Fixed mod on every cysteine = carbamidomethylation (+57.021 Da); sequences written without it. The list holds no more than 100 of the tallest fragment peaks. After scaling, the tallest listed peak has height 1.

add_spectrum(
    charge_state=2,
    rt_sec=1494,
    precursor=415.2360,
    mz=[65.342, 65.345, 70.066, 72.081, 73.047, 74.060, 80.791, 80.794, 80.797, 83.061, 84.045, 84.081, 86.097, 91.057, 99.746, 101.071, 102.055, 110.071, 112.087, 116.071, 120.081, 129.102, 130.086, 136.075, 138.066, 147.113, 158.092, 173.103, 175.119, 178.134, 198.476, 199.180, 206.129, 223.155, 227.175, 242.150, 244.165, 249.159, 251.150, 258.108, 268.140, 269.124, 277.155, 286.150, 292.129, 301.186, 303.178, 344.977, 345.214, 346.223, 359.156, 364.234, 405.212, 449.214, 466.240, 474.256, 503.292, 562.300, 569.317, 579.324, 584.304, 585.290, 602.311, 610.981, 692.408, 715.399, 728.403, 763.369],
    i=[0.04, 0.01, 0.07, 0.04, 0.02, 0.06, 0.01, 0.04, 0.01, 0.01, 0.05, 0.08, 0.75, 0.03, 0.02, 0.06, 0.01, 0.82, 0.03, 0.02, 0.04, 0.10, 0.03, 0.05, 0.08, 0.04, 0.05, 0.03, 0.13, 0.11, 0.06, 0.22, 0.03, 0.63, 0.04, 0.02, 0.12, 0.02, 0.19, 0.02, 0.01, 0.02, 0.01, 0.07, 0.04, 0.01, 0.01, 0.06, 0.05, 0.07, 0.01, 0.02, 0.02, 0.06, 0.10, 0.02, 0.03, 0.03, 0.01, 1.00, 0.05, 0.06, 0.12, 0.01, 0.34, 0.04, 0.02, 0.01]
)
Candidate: HLYLAGR (65%); else HILYAGR (20%); else HIYLAGR (5%)
Interpreted peaks (first sequence): y5 = 579.324, H immonium = 110.071, L/I immonium = 86.097, a2 = 223.155, y6 = 692.408, b2 = 251.150, y1 = 175.119, y3-NH3 = 286.150, y1-NH3 = 158.092, Y immonium = 136.075, y5-NH3 = 562.300, R-NH3 immonium = 112.087, int. LAG = 242.150, int. LY-CO = 249.159, int. YLAG = 405.212, int. LY = 277.155, y3 = 303.178
Probable co-eluting peptide: LLQETPK, charge 2, m/z 414.74; its peaks: y1 = 147.113, b2 = 227.175, y2 = 244.165, y3 = 345.214, y4 = 474.256, y5 = 602.311, y6 = 715.399

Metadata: Taxon: Schistosoma mansoni. Sample details: material: esophageal fragment of adult worm; time: adult, 45 days after mouse infection. Protein cleavage by trypsin. Recorded on Q Exactive HF.